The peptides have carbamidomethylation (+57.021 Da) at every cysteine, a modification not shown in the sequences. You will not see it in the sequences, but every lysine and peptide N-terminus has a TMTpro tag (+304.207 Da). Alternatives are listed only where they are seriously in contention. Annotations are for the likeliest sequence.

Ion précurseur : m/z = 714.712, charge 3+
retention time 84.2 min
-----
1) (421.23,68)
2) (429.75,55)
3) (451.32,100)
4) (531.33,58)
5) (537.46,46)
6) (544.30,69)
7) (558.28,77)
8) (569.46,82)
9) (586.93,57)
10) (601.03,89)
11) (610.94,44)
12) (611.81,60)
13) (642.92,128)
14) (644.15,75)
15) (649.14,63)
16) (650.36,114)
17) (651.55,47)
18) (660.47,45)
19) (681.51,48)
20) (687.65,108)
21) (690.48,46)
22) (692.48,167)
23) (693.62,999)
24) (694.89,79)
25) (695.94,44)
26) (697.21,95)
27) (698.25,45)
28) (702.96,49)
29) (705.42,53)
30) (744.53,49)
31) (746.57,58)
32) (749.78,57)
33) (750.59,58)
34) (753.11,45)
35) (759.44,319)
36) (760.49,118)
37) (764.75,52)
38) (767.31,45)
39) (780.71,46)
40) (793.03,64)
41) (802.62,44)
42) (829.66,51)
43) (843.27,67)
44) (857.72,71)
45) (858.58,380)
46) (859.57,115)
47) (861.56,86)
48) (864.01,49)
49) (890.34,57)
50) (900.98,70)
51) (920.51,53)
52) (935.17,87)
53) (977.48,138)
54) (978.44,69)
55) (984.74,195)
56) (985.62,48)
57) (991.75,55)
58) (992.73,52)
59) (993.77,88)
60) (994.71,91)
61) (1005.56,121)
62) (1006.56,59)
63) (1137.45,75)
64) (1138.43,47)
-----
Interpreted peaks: 858.58 [b5], 759.44 [b4], 984.74 [b14++], 692.48 [y11++], 977.48 [y8], 642.92 [y10++], 1005.56 [b6], 760.49 [b4 isotope], 859.57 [b5 isotope], 935.17 [b13++], 861.56 [b12++], 569.46 [y9++], 558.28 [y4], 1137.45 [y9], 978.44 [y8 isotope], 421.23 [y3], 611.81 [b8++], 1006.56 [b6 isotope], 531.33 [b2], 749.78 [y12++], 920.51 [y7], 705.42 [y5], 1138.43 [y9 isotope]
Peptide: LILDVFCGSQM(ox)HFVR, probability 0.99
Chemical formula: C90[13C]7H153N23[15N]2O25S2
Backbone bonds with an ion: 12 of 14
Protein match: Glucose-6-phosphate 1-dehydrogenase (G6PD, P11413)
Residues: 440-454
Taxon: Homo sapiens
Precursor neutral mass: 2141.114 Da
Order taken from the database: L1-I2, S9-Q10

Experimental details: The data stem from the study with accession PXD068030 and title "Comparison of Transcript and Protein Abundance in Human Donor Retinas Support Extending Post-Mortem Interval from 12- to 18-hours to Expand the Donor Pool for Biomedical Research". Organism(s): Homo sapiens. Recorded for this sample: material: retina (macular punch inferior to fovea); mixed in multiplex: post-mortem interval 12 h and 18 h, 7 donors; fraction: high pH fraction 35% acetonitrile. Digestion: trypsin. Fragmentation by CID; spectra measured on Orbitrap Eclipse. MS2 resolution: low (0.5 m/z tolerance).